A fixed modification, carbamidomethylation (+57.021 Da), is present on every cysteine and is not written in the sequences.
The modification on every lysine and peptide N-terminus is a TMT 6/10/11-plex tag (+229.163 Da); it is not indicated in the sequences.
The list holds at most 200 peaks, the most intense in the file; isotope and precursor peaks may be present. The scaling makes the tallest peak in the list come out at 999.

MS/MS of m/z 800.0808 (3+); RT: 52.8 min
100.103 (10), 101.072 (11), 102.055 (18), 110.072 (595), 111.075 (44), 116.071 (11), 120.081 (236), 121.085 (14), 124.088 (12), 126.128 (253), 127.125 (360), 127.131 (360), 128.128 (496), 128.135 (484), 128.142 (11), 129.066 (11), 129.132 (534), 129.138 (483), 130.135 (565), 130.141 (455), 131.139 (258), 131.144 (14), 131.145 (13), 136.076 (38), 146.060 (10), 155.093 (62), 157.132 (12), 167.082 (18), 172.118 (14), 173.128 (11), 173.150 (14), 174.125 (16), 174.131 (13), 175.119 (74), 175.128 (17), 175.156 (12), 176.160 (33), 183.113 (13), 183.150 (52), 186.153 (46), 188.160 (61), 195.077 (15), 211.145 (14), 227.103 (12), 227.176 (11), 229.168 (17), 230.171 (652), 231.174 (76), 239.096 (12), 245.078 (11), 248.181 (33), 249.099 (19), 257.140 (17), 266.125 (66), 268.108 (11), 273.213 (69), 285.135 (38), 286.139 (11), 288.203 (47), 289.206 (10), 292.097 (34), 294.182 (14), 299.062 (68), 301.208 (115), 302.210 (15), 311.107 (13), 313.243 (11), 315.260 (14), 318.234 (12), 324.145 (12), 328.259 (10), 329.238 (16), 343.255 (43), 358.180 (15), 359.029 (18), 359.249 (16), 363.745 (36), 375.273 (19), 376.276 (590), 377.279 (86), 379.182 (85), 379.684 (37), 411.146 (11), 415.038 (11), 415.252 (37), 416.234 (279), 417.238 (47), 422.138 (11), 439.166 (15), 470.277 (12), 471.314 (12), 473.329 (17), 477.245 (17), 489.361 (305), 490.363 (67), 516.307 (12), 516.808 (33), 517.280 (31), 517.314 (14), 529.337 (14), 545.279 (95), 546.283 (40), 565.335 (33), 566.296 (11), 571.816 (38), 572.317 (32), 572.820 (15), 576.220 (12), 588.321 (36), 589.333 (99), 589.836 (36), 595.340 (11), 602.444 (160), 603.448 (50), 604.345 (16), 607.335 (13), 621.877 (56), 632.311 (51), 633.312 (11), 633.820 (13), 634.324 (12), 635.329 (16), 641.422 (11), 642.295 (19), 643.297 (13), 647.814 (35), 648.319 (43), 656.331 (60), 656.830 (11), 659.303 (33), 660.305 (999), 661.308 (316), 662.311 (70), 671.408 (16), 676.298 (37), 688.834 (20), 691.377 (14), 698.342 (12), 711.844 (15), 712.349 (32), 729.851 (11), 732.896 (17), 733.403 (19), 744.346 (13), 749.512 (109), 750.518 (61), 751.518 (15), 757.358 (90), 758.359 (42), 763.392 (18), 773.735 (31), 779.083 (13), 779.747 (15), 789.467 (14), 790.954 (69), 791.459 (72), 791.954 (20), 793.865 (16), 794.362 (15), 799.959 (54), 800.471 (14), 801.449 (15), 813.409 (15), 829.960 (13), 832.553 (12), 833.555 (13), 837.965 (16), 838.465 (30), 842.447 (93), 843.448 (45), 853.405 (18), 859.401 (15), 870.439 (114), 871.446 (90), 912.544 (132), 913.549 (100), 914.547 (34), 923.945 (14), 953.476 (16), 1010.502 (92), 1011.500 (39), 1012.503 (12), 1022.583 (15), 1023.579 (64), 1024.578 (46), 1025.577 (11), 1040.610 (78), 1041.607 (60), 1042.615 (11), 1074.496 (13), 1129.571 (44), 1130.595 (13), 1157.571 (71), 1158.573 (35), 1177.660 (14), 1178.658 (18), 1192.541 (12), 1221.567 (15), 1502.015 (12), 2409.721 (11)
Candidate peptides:
  ADEDPIM[+15.9949]GFHQM[+31.9898]FLLK, 90%
Monoisotopic mass: 2397.2114 Da
Precursor error: +3.8 ppm
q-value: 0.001
Observed mass: 2397.221 Da
Residues whose order the peaks leave open: none
Fragment matches: 660.31 is b4, 230.17 is tag ion, 110.07 is imm(H), 376.28 is y1, 130.14 is reporter ion, 129.13 is reporter ion, 128.13 is reporter ion, 128.14 is reporter ion, 129.14 is reporter ion, 130.14 is reporter ion, 127.13 is reporter ion, 127.13 is reporter ion, 661.31 is b4 isotope, 489.36 is y2, 416.23 is b2, 131.14 is reporter ion, 126.13 is reporter ion, 120.08 is imm(F), 602.44 is y3, 912.54 is y5, 301.21 is b1, 870.44 is b6, 749.51 is y4, 913.55 is y5 isotope, 589.33 is y7 2+, 545.28 is b3, 842.45 is a6, 1010.50 is b8-CH4SO, 757.36 is b5, 871.45 is b6 isotope, 377.28 is y1 isotope, 1040.61 is y6, 231.17 is tag ion isotope, 1157.57 is b9-CH4SO, 662.31 is b4 2nd isotope, 273.21 is a1, 490.36 is y2 isotope, 266.13 is HQ internal, 1023.58 is y6-NH3, 750.52 is y4 isotope, 1041.61 is y6 isotope, 183.15 is PI-CO internal, 632.31 is a4, 603.45 is y3 isotope, 417.24 is b2 isotope, 1024.58 is y6-NH3 isotope, 843.45 is a6 isotope, 111.08 is imm(H) isotope, 758.36 is b5 isotope, 546.28 is b3 isotope, 1011.50 is b8-CH4SO isotope, 285.14 is FH internal, 589.84 is y7 2+ isotope, 1158.57 is b9-CH4SO isotope, 914.55 is y5 2nd isotope, 292.10 is QM[+31.9898] internal, 517.28 is a3, 642.30 is b4-H2O, 1178.66 is y7 isotope, 102.06 is imm(E), 257.14 is FH-CO internal, 359.25 is y1-NH3, 953.48 is b7-CH4SO, 1221.57 is b9, 358.18 is PIM[+15.9949] internal, 302.21 is b1 isotope, 439.17 is QM[+31.9898]F internal, 751.52 is y4 2nd isotope, 121.09 is imm(F) isotope, 131.14 is reporter ion, 1177.66 is y7, 691.38 is y9 2+, 211.15 is PI internal, 643.30 is b4-H2O isotope, 311.11 is M[+31.9898]F internal, 131.15 is reporter ion, 1074.50 is b8, 1012.50 is b8-CH4SO 2nd isotope, 576.22 is FHQM[+31.9898] internal, 1025.58 is y6-NH3 2nd isotope, 1042.62 is y6 2nd isotope, 286.14 is FH internal isotope, 128.14 is reporter ion, 633.31 is a4 isotope, 101.07 is imm(Q), 245.08 is DE internal, 227.18 is LL internal

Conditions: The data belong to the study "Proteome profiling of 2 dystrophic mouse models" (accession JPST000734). The sample under study is from Mus musculus. The proteins underwent trypsin digestion. Spectra from Q Exactive, fragmentation method HCD.